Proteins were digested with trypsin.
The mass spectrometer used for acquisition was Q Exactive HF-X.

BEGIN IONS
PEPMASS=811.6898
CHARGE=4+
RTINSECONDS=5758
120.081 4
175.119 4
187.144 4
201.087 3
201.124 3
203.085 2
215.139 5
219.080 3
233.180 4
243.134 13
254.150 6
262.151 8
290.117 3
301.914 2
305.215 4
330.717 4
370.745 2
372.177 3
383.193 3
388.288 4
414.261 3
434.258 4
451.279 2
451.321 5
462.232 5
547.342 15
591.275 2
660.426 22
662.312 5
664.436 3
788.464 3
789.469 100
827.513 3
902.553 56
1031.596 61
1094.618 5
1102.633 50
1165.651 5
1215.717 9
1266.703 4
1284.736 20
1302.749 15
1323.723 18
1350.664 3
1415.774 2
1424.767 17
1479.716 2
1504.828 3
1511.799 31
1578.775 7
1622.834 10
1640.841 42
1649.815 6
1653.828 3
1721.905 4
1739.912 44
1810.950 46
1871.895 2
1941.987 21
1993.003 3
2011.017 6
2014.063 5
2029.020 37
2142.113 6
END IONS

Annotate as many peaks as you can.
{"y1 +R": 175.119, "y2 +S": 262.151, "y4 +AE": 462.232, "y5 +E": 591.275, "y6 +A": 662.312, "y7 +K(+304.21)": 1094.618, "y8 +A": 1165.651, "y9 +T": 1266.703, "y10 +G": 1323.723, "y11 +T": 1424.767, "y12 +S": 1511.799, "y13 +E": 1640.841, "y14 +V": 1739.912, "y15 +A": 1810.950, "y16 +M": 1941.987, "y17 +S": 2029.020, "y18 +L": 2142.113, "b1 +(+304.21)-E": 434.258, "b2 +L": 547.342, "b3 +L": 660.426, "b4 +E": 789.469, "b5 +L": 902.553, "b6 +E": 1031.596, "b7 +A": 1102.633, "b8 +L": 1215.717, "b9 +S": 1302.749, "b11 +MA": 1504.828, "y13-H2O": 1622.834, "y14-H2O": 1721.905, "y17-H2O": 2011.017, "b9-H2O": 1284.736, "b10-H2O": 1415.774, "int. EA": 201.087, "int. LS": 201.124, "int. MA": 203.085, "int. LE-CO": 215.139, "int. SM": 219.080, "int. LE": 243.134, "int. SMA": 290.117, "int. ELE": 372.177, "tag ion": 305.215}

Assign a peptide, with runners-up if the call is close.
(+304.21)-ELLELEALSMAVESTGTAK(+304.21)AEAESR
Confidence: near certain
Also possible: nothing close

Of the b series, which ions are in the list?
b1, b2, b3, b4, b5, b6, b7, b8, b9 and b11.

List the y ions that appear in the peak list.
y1, y2, y4, y5, y6, y7, y8, y9, y10, y11, y12, y13, y14, y15, y16, y17 and y18.

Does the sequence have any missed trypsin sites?
After K19; 1 in total.

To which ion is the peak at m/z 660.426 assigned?
m/z: 660.426 | Ion: b3 | Description: the first 3 residues (ELL), charge 1+